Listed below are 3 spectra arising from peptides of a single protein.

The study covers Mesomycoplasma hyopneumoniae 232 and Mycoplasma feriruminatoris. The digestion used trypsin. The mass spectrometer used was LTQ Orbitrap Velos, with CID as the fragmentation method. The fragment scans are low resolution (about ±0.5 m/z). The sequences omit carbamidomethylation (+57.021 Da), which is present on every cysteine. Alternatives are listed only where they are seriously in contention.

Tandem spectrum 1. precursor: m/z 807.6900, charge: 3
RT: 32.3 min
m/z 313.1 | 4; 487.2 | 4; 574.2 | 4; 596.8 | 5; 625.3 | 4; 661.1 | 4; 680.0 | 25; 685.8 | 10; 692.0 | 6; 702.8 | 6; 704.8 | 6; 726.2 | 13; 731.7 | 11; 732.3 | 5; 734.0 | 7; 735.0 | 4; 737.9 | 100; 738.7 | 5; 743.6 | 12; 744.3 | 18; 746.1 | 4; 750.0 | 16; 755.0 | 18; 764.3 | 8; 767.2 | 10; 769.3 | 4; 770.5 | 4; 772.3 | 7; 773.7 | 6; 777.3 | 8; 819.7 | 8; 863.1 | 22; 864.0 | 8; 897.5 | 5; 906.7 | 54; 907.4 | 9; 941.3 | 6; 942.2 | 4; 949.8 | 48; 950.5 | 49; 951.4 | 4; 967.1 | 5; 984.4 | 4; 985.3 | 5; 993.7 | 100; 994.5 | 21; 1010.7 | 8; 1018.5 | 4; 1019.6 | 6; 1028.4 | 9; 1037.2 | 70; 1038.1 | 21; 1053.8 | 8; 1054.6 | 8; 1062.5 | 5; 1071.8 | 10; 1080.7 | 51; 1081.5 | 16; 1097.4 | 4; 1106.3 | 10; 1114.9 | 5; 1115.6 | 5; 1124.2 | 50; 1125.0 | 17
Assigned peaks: 755.0 [y13++], 819.7 [y14++ +E], 863.1 [y15++ +S], 906.7 [y16++ +S], 993.7 [y18++ +SS], 1037.2 [y19++ +S], 1080.7 [y20++ +S], 1124.2 [y21++ +S], 750.0 [y21+++], 949.8 [y17++ or y8]
Putative IDs:
#1 SSSSSSSSSETDTNKPENAVEYK, probability 99%

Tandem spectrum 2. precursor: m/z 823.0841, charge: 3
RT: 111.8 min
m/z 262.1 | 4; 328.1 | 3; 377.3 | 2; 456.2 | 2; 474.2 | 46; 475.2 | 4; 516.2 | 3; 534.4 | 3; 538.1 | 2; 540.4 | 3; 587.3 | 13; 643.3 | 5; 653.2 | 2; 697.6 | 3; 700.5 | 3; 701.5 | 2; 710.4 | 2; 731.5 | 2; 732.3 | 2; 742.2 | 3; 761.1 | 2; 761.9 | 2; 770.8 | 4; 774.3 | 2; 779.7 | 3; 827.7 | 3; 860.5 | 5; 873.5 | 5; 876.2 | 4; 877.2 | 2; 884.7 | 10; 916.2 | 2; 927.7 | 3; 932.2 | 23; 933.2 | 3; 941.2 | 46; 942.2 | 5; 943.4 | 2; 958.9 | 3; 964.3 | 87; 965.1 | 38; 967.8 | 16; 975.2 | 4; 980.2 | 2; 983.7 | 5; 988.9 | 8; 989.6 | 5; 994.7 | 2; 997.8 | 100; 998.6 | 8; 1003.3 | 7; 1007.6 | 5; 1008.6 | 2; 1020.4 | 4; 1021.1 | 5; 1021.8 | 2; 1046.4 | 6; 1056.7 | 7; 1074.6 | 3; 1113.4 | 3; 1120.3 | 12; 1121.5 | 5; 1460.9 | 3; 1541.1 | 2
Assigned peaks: 262.1 [y2 +DK], 377.3 [y3 +D], 474.2 [y4 +P], 587.3 [y5 +I], 700.5 [y6 +L], 927.7 [y8 +IN], 1074.6 [y9 +F], 967.8 [y16++], 1003.3 [y17++ +A], 1120.3 [y19++ +SF], 534.4 [b5], 873.5 [b8 +PNK], 697.6 [b12++], 770.8 [b13++ +F], 827.7 [b14++ +I], 884.7 [b15++ +N], 941.2 [b16++ +L], 997.8 [b17++ +I], 456.2 [y4-H2O], 1056.7 [y9-H2O], 516.2 [b5-H2O], 932.2 [b16-H2O++], 475.2 [y4 isotope]
Putative IDs:
#1 EVSFAPNKPFFEFINLIPDDK, probability 90%

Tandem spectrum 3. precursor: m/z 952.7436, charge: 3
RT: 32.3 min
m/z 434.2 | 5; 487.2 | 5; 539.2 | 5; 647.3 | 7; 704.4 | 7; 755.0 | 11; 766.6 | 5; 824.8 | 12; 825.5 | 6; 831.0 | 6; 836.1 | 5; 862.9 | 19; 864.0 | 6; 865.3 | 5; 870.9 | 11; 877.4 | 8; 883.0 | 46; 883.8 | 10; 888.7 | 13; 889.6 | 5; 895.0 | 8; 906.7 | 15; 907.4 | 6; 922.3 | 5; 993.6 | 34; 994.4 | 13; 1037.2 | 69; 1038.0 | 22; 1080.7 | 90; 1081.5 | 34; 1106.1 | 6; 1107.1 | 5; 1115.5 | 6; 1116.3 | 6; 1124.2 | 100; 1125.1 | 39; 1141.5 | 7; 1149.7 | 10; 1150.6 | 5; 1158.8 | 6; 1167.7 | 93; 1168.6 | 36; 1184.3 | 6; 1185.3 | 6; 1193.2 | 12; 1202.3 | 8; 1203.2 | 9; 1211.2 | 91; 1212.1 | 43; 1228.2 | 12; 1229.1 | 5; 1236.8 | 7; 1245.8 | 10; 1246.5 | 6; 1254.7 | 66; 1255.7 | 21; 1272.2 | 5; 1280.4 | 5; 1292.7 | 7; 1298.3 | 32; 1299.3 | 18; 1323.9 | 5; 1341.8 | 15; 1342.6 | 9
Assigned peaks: 1292.7 [y11], 704.4 [y12++ +D], 755.0 [y13++ +T], 862.9 [y15++ +SE], 906.7 [y16++ +S], 993.6 [y18++ +SS], 1037.2 [y19++ +S], 1080.7 [y20++ +S], 1124.2 [y21++ +S], 1167.7 [y22++ +S], 1211.2 [y23++ +S], 1254.7 [y24++ +S], 1298.3 [y25++ +S], 1341.8 [y26++ +S], 1202.3 [y23-H2O++], 1245.8 [y24-H2O++], 824.8 [b18-H2O++ or b18-NH3++]
Putative IDs:
#1 SSSSSSSSSSSSSSETDTNKPENAVEYK, probability 99%

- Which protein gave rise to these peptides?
  P146 adhesin like-protein, p97 paralog (p146, Q5ZZM3, Mesomycoplasma hyopneumoniae).

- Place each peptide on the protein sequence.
  EVSFAPNKPFFEFINLIPDDK (104-124), SSSSSSSSSSSSSSETDTNKPENAVEYK (1072-1099), SSSSSSSSSETDTNKPENAVEYK (1077-1099).

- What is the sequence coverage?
  In residues: 49 of 1317, or 4%.